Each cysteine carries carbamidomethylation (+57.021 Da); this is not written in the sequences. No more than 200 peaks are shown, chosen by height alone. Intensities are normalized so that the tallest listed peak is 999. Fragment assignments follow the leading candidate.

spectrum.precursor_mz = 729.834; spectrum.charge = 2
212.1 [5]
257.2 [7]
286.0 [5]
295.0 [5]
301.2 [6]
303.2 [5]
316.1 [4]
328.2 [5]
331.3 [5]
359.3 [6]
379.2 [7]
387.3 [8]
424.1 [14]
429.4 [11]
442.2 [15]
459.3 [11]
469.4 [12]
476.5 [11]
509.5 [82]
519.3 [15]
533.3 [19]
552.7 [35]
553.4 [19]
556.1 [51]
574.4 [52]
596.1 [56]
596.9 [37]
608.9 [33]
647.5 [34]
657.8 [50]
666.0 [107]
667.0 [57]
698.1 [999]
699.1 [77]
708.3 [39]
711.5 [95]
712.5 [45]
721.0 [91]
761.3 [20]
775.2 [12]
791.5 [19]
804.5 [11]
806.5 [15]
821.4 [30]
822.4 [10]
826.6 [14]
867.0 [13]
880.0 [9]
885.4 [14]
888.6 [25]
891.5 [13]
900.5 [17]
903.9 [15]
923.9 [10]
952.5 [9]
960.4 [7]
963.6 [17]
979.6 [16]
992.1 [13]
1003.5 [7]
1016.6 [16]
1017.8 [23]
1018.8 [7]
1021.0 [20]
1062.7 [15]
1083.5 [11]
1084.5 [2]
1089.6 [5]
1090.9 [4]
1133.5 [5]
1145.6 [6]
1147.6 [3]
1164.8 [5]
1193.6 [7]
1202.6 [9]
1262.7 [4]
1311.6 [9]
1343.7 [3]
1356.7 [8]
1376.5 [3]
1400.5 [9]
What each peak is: 509.5 = y9++; 574.4 = y5; 647.5 = y11-H2O++; 721.0 = precursor-H2O++; 888.6 = y8; 1017.8 = y9; 1018.8 = y9 M+1
Proposed peptides:
* M(ox)M(ox)FEKGEPTQTK	90%
Modifications: oxidation on M1 and oxidation on M2
Elemental formula: C61H99N15O22S2
Theoretical neutral mass: 1457.6531 Da
Share of listed intensity explained: 12%
Backbone bonds with an ion: 3 of 11
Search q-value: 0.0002
Protein: LIM domain and actin-binding protein 1 (LIMA1, Q9UHB6)
Residues: 199-210
Organism: Homo sapiens
Measured neutral mass: 1457.653 Da
Stretches of unproven order: M1-F3, K5-E7, P8-K12

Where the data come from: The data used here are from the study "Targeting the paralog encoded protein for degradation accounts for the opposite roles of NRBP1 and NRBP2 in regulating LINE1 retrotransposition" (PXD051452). The sample under study is from Homo sapiens. Recorded for this sample: strain: MCF-7; material: cells; extract: immunoprecipitate, in-gel trypsin digest. The digest was prepared with trypsin. Fragments were measured at unit resolution, so match them within 0.5 m/z.